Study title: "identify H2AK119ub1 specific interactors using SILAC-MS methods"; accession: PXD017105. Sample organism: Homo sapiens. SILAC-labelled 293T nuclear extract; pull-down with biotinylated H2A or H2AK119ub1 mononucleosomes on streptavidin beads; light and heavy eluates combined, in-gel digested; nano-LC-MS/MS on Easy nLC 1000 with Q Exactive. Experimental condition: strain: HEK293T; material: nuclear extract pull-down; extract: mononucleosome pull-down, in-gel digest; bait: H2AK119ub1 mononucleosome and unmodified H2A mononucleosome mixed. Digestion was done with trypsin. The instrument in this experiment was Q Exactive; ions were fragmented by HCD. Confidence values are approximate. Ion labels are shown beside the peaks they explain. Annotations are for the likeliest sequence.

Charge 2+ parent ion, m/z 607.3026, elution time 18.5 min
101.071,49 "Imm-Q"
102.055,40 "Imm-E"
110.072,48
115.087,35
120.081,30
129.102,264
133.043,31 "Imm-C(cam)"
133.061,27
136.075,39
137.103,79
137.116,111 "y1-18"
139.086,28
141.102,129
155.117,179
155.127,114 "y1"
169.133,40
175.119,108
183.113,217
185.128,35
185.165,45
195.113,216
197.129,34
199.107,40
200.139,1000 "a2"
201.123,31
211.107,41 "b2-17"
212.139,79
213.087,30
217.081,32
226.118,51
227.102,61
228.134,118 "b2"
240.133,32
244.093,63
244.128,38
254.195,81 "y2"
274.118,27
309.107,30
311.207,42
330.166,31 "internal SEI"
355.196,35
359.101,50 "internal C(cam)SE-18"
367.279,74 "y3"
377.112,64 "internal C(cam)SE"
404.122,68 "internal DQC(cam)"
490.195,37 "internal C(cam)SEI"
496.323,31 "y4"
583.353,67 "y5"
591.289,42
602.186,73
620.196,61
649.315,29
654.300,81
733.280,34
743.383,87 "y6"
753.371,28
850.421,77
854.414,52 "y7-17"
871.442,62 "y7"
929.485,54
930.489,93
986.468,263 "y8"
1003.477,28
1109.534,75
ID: NIDQC(cam)SEIVK(+8)
Chance of being right: 99%
Mods: carbamidomethylation on C5 and a heavy SILAC label on K10; Theoretical neutral mass: 1212.5900 Da; Error: +0.5 ppm; Matched intensity: 47%; Cleavages seen: 8 of 9; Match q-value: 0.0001; Protein's organism: Homo sapiens; Stretches of unproven order: N1-I2